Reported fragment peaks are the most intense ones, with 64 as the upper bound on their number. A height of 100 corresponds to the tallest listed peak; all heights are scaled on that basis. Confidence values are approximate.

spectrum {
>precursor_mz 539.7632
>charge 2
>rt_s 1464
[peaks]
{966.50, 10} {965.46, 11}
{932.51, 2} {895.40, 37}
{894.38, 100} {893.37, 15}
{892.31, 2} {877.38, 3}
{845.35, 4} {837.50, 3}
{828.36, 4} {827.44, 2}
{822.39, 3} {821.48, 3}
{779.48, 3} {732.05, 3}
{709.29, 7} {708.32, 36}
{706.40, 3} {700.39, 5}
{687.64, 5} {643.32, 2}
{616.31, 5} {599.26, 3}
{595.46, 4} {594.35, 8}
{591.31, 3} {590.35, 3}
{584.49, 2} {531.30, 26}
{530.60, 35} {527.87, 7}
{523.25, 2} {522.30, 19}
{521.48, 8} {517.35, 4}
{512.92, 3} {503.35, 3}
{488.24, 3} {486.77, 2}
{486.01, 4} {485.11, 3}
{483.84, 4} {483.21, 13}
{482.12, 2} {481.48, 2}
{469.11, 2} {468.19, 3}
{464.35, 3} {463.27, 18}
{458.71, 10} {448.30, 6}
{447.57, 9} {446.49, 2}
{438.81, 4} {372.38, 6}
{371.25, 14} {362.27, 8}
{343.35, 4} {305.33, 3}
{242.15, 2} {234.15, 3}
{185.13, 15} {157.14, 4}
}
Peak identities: 234.15 -> y(2) +SK, 305.33 -> y(3) +A, 362.27 -> y(4) +G, 463.27 -> y(5) +T, 594.35 -> y(6) +M, 708.32 -> y(7) +N, 837.50 -> y(8) +E, 894.38 -> y(9) +G, 447.57 -> y(9) 2+, 965.46 -> y(10) +A, 483.21 -> y(10) 2+, 185.13 -> b(2) +LA, 242.15 -> b(3) +G, 371.25 -> b(4) +E, 616.31 -> b(6) +NM, 845.35 -> b(9) +TGA, 932.51 -> b(10) +S, 877.38 -> y(9)-NH3, 468.19 -> b(5)-NH3, 599.26 -> b(6)-NH3, 700.39 -> b(7)-NH3, 827.44 -> b(9)-H2O, 828.36 -> b(9)-NH3, 157.14 -> a(2), 530.60 -> prec-H2O 2+, 464.35 -> y(5) iso1, 595.46 -> y(6) iso1, 709.29 -> y(7) iso1, 895.40 -> y(9) iso1
Putative peptide: LAGENMTGASK - secure
Elemental formula: C43H75N13O17S; Calculated monoisotopic mass: 1077.5125 Da; Matched intensity: 66%; Bond coverage: 10 of 10; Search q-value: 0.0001

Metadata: The analysed material came from Magallana gigas. Sample details: material: gill mitochondria; extract: phosphoprotein-enriched mitochondrial proteins. The enzyme used for digestion was trypsin. The fragmentation method was CID. MS2 resolution: low (0.5 m/z tolerance).